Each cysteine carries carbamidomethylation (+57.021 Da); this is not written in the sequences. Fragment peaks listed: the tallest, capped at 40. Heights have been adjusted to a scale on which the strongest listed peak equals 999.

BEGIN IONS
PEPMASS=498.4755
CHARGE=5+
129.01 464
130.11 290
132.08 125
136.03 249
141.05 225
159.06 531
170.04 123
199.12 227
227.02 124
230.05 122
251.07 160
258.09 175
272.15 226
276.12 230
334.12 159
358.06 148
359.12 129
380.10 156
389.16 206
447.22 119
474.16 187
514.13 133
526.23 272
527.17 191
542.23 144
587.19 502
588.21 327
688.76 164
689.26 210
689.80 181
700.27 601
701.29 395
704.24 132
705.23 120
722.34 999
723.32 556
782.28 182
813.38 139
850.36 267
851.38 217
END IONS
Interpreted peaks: {"129.01": "y1-H2O", "136.03": "immonium Y", "159.06": "immonium W", "230.05": "b2", "258.09": "y2-H2O", "276.12": "y2", "389.16": "y3", "474.16": "b4", "526.23": "y4", "587.19": "b5", "689.26": "y11++", "700.27": "b6", "722.34": "y6", "723.32": "y6 M+1", "813.38": "b7", "850.36": "y7"}
Top candidate: TKEDLLILWTDYFKPVHLEK
How sure: 0.99
Alternatives: none
Molecular formula: C119H182N26O32 | Monoisotopic mass: 2487.3413 Da | Precursor error: -0.1 ppm | Share of listed intensity explained: 56% | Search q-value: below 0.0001 | Measured neutral mass: 2487.341 Da | Order not shown by the fragments: T1-K2, E3-D4, L8-W9, T10-F13, P15-V16, E19-K20

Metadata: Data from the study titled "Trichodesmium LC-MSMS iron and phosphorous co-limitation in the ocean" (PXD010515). The sample derives from Trichodesmium erythraeum IMS101. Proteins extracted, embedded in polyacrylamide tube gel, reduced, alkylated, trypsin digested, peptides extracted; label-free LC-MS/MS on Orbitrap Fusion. Sample details: strain: IMS101. Enzyme used for proteolysis: trypsin. Spectra from Orbitrap Fusion. Fragments were measured at unit resolution, so match them within 0.5 m/z.